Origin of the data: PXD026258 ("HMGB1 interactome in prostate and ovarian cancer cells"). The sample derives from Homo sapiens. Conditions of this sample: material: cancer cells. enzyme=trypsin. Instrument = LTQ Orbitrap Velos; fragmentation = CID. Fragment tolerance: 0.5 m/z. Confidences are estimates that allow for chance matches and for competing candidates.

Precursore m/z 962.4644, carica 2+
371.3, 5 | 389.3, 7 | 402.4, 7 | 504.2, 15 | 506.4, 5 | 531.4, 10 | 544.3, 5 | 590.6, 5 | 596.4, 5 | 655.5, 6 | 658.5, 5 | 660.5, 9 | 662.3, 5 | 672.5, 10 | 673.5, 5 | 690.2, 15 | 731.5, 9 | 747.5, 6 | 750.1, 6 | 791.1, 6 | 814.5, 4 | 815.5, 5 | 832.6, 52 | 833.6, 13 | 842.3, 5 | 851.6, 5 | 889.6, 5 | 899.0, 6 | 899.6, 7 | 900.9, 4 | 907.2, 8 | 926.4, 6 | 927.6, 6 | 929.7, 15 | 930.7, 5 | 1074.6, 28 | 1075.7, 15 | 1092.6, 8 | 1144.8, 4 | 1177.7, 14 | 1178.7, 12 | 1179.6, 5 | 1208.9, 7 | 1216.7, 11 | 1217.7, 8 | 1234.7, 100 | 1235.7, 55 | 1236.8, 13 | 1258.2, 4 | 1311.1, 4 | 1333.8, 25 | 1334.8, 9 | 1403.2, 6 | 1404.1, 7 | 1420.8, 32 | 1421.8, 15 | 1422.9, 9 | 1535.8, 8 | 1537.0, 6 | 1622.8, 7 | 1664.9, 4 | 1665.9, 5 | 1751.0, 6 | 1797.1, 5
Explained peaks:
* 402.4 = y(3) +VKR
* 531.4 = y(4) +E
* 660.5 = y(5) +E
* 731.5 = y(6) +A
* 832.6 = y(7) +T
* 1177.7 = y(10) +CLE
* 1234.7 = y(11) +G
* 1333.8 = y(12) +V
* 1420.8 = y(13) +S
* 1535.8 = y(14) +D
* 1664.9 = y(15) +E
* 389.3 = b(3) +KME
* 504.2 = b(4) +D
* 690.2 = b(6) +SV
* 747.5 = b(7) +G
* 1092.6 = b(10) +CLE
* 814.5 = y(7)-H2O
* 815.5 = y(7)-NH3
* 1216.7 = y(11)-H2O
* 371.3 = b(3)-H2O
* 672.5 = b(6)-H2O
* 662.3 = a(6)
* 1074.6 = y(9) or b(10)-H2O
* 833.6 = y(7) isotope
* 1178.7 = y(10) isotope
* 1217.7 = y(11)-H2O isotope
* 1235.7 = y(11) isotope
* 1334.8 = y(12) isotope
* 1421.8 = y(13) isotope
* 1537.0 = y(14) isotope
* 1665.9 = y(15) isotope
Candidate sequences:
* KMEDSVGCLETAEEVKR (90%)
Source protein: Myosin-9 (MYH9, P35579)
Protein positions: 1372-1388
Precursor neutral mass: 1922.914 Da